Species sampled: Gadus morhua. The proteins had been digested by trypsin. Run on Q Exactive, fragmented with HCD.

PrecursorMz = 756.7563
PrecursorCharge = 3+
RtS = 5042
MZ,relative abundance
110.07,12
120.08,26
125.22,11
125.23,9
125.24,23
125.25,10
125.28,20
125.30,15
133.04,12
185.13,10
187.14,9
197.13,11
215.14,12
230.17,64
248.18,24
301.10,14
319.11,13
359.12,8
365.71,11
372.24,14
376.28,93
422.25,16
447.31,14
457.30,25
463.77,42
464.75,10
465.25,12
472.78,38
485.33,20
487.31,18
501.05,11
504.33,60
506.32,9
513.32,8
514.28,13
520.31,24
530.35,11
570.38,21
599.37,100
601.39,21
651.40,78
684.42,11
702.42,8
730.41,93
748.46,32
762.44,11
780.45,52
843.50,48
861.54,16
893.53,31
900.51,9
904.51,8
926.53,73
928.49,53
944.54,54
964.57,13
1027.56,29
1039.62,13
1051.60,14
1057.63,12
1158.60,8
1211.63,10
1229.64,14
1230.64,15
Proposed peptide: [TMT6plex]-AALNMLTIC[Carbamidomethyl]SALEFQK[TMT6plex] (99%)
Precursor error: +2.1 ppm | Share of listed intensity explained: 62% | Bonds covered: 14 of 15 | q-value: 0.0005 | Taxon: Gadus morhua
Peak labels: immonium F 120.08; immonium C(cam) 133.04; int. AL 185.13; int. LT-CO 187.14; int. LT-H2O 197.13; int. LT 215.14; cleaved tag 230.17; int. C[Carbamidomethyl]SA-H2O 301.10; int. C[Carbamidomethyl]SA 319.11; b2 372.24; y1 376.28; b3 485.33; y2-NH3 487.31; y2 504.33; b4 599.37; y3 651.40; a5 702.42; b5 730.41; y4-H2O 762.44; y4 780.45; b6 843.50; y5 893.53; b7-H2O 926.53; b7 944.54; y6 964.57; b8-H2O 1039.62; y7 1051.60; b8 1057.63; y8 1211.63